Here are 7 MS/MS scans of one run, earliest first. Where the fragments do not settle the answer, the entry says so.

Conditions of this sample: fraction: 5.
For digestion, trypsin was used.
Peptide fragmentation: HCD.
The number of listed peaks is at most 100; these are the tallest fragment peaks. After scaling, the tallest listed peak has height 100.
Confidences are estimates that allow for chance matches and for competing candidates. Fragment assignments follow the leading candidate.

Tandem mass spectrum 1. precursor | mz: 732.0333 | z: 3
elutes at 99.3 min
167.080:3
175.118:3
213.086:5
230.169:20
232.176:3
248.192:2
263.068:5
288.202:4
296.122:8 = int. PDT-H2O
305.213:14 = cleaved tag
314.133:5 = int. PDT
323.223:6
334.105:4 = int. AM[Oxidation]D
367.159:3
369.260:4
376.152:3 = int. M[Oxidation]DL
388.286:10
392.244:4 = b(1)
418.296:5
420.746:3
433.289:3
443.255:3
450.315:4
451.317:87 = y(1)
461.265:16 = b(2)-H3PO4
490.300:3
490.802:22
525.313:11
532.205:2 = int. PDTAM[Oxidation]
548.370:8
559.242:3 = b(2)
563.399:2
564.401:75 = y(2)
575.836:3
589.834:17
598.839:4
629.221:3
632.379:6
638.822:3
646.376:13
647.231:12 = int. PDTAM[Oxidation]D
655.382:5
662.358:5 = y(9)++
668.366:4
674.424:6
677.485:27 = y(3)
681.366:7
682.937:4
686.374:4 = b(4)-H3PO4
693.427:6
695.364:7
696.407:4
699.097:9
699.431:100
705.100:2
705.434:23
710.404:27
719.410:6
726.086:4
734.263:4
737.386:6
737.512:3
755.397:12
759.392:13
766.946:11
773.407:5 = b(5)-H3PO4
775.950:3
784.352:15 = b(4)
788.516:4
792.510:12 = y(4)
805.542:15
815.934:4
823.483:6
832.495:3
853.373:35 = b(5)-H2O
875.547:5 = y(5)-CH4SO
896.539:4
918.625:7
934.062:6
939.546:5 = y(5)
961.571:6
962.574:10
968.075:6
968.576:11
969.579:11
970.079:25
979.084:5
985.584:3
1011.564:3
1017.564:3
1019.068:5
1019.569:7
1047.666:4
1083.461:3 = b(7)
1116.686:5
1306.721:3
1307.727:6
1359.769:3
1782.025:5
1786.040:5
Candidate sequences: {"[TMTpro]-SS[Phospho]PQSPDTAM[Oxidation]DLLK[TMTpro]": "99%"}
Monoisotopic mass: 2193.0885 Da; Bond coverage: 10 of 13; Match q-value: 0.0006

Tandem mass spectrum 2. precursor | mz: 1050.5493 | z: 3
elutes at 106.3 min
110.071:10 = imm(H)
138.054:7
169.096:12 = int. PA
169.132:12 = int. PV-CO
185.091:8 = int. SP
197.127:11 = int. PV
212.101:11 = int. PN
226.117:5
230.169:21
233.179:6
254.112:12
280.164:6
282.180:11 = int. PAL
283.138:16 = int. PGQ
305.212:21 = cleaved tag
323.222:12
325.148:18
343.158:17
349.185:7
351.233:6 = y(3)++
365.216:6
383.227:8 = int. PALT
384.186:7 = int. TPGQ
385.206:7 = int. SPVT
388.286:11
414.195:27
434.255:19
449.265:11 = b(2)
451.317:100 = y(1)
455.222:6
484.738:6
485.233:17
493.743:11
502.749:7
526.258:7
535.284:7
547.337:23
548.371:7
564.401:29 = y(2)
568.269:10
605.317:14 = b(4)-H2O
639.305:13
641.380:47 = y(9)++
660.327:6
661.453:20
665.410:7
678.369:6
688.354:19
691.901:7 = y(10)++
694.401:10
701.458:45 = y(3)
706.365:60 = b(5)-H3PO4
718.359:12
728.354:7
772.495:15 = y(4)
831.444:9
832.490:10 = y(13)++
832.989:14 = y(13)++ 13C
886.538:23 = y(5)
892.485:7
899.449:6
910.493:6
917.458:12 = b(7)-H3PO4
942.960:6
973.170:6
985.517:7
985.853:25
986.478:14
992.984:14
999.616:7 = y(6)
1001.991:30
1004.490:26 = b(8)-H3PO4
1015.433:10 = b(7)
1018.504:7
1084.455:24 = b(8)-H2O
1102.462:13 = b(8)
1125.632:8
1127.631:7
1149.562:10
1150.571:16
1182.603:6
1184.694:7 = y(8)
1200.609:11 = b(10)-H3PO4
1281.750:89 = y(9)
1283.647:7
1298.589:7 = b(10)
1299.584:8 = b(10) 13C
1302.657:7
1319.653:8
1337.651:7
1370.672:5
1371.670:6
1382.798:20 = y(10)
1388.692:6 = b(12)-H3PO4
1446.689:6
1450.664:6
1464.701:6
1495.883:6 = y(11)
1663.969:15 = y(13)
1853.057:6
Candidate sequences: {"[TMTpro]-GSSST[Phospho]PNSPVTSPALTPGQINAHLK[TMTpro]": "50%", "[TMTpro]-GSSS[Phospho]TPNSPVTSPALTPGQINAHLK[TMTpro]": "30%", "[TMTpro]-GSS[Phospho]STPNSPVTSPALTPGQINAHLK[TMTpro]": "15%"}

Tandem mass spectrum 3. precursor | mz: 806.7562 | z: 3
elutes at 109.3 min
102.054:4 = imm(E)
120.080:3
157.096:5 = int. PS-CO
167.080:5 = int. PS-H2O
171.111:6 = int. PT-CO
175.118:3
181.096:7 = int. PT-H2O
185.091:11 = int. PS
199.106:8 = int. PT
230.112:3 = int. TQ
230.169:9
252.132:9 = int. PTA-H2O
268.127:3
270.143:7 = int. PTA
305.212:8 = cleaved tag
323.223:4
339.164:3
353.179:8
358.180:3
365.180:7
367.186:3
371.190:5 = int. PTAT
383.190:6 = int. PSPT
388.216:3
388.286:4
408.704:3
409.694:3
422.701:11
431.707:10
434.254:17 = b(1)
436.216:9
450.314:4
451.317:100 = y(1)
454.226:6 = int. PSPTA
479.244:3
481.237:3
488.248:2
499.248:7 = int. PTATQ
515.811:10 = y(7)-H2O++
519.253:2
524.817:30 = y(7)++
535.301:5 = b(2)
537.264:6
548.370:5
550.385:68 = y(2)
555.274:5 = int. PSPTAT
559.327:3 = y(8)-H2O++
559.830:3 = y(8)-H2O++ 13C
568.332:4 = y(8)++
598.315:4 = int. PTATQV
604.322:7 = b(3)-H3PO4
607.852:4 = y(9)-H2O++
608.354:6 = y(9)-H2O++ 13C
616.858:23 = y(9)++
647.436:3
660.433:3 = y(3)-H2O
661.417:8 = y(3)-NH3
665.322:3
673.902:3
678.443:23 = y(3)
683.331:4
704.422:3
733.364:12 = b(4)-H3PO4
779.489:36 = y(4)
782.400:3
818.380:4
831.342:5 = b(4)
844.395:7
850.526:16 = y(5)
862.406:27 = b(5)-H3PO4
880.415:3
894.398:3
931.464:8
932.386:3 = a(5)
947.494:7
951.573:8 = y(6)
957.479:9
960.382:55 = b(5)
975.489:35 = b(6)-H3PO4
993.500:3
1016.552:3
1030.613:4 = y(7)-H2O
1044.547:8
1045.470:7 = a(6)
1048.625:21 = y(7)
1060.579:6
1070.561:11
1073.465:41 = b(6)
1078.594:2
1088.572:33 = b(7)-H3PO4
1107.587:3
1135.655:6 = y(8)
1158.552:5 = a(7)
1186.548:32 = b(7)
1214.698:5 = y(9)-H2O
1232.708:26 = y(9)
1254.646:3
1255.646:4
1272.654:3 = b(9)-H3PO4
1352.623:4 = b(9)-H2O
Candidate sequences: {"[TMTpro]-ETS[Phospho]EELLPSPTATQVK[TMTpro]": "98%"}
Monoisotopic mass: 2417.2588 Da; Bond coverage: 14 of 15; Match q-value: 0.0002

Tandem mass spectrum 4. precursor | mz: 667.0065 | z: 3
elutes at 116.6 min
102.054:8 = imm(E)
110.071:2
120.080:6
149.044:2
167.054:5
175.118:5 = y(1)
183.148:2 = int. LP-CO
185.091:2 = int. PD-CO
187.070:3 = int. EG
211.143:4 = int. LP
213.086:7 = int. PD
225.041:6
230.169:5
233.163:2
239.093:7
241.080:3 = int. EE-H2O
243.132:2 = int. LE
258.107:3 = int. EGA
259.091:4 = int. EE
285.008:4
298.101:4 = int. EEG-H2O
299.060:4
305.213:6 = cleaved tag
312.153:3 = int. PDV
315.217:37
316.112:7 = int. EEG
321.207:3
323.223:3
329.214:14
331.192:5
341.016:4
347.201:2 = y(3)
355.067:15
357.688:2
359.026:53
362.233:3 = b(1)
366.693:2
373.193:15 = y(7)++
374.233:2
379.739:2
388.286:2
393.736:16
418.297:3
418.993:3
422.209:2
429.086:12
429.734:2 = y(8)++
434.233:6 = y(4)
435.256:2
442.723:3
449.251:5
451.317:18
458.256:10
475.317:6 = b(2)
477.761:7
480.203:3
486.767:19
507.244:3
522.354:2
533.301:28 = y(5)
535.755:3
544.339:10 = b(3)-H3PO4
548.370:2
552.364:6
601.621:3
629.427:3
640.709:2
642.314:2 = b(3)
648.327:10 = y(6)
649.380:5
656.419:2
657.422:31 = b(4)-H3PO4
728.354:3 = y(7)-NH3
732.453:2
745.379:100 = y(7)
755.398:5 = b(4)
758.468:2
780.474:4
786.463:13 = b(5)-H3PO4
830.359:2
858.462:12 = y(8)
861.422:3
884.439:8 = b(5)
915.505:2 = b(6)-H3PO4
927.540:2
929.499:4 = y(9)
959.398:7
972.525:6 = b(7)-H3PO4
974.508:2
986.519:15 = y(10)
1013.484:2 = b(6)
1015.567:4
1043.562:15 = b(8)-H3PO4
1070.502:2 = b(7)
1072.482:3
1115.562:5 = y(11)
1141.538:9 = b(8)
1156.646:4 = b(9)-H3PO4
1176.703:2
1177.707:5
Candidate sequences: {"[TMTpro]-GIS[Phospho]LEEGALPDVSATR": "99%"}
Monoisotopic mass: 1997.9995 Da; Bond coverage: 14 of 15; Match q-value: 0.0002

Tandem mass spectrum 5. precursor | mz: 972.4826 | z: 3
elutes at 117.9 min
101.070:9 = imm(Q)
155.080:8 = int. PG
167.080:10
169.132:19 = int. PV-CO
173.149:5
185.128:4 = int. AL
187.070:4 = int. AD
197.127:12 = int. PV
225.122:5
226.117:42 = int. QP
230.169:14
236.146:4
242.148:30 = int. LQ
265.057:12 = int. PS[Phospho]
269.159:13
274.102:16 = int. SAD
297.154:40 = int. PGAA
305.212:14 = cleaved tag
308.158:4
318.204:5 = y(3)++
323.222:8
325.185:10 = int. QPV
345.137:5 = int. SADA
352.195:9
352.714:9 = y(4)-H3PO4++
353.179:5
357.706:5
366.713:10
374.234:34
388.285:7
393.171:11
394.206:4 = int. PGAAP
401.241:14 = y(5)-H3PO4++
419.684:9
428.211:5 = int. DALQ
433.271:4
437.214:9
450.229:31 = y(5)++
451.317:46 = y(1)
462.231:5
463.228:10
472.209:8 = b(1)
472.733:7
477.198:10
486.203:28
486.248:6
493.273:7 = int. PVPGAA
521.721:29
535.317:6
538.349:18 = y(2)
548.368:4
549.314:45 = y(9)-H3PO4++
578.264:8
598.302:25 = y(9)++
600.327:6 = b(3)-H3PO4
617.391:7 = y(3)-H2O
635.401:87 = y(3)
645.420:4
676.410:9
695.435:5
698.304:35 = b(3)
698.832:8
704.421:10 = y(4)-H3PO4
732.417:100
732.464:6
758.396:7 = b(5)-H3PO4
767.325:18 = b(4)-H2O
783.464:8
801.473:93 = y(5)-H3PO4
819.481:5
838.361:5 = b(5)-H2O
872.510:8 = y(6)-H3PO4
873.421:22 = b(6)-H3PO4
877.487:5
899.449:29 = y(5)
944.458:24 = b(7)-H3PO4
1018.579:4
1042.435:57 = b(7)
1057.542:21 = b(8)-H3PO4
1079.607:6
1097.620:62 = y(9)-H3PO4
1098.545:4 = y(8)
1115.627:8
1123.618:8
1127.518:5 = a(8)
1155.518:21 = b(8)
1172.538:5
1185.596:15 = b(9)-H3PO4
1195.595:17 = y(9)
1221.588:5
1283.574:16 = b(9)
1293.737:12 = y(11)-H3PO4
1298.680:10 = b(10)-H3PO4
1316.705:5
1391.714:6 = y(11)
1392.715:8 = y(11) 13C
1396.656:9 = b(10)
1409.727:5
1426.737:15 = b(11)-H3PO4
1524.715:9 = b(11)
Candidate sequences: {"[TMTpro]-S[Phospho]PESADALQLQPVPGAAPS[Phospho]PSK[TMTpro]": "99%"}
Monoisotopic mass: 2914.4376 Da; Bond coverage: 13 of 21; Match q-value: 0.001

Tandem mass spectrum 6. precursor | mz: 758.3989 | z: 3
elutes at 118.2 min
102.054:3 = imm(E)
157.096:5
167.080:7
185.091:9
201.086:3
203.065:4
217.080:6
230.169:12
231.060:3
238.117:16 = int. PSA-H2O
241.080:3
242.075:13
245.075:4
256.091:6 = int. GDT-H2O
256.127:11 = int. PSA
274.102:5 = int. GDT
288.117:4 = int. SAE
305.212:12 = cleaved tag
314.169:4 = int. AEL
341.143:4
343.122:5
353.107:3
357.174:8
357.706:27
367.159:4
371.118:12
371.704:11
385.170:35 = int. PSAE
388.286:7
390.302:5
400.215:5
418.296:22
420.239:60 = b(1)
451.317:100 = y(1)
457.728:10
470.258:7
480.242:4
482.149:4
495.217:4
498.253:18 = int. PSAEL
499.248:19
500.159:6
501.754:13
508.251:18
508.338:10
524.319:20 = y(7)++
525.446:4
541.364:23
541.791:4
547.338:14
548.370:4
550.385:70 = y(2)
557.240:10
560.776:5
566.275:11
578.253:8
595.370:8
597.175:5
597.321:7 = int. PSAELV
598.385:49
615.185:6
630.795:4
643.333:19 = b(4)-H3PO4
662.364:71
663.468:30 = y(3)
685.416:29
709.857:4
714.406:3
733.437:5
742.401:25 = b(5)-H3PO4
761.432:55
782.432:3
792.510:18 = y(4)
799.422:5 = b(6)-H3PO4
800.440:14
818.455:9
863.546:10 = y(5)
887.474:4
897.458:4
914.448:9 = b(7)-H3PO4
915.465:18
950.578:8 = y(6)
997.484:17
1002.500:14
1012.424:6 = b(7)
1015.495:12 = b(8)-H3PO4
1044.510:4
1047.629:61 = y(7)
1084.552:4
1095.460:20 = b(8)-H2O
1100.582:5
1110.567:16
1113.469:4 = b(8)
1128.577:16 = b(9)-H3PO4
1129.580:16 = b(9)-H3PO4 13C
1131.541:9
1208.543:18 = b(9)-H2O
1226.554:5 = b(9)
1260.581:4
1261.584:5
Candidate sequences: {"[TMTpro]-DPGS[Phospho]VGDTIPSAELVK[TMTpro]": "98%"}
Monoisotopic mass: 2272.1849 Da; Bond coverage: 10 of 15; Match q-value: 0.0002

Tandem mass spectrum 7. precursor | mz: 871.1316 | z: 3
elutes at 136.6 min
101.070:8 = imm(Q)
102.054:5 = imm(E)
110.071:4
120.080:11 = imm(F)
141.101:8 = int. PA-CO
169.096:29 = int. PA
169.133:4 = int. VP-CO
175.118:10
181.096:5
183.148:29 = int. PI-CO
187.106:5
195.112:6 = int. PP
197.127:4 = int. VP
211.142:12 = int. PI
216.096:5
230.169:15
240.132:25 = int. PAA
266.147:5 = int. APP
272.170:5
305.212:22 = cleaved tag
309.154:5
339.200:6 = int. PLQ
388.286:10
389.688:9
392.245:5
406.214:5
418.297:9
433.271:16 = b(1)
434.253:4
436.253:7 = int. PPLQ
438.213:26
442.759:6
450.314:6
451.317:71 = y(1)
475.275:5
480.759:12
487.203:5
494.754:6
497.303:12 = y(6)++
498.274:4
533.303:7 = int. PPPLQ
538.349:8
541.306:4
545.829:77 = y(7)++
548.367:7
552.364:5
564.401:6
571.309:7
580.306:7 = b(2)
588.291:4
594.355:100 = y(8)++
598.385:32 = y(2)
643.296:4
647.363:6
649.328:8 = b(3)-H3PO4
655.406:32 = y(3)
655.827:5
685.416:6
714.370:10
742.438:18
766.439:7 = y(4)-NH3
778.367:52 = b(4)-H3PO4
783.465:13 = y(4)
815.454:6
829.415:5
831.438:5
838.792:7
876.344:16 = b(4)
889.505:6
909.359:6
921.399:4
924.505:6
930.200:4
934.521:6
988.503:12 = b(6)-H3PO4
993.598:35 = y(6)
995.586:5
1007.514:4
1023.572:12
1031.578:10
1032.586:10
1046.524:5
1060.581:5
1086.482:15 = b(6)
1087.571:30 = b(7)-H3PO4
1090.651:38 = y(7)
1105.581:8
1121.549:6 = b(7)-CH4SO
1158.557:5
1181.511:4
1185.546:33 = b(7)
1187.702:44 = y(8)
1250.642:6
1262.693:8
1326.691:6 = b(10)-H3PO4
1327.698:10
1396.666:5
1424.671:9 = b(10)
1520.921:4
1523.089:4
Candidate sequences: {"[TMTpro]-QM[Oxidation]S[Phospho]EPIVPAAPPPLQGFK[TMTpro]": "99%"}
Monoisotopic mass: 2610.3778 Da; Bond coverage: 12 of 17; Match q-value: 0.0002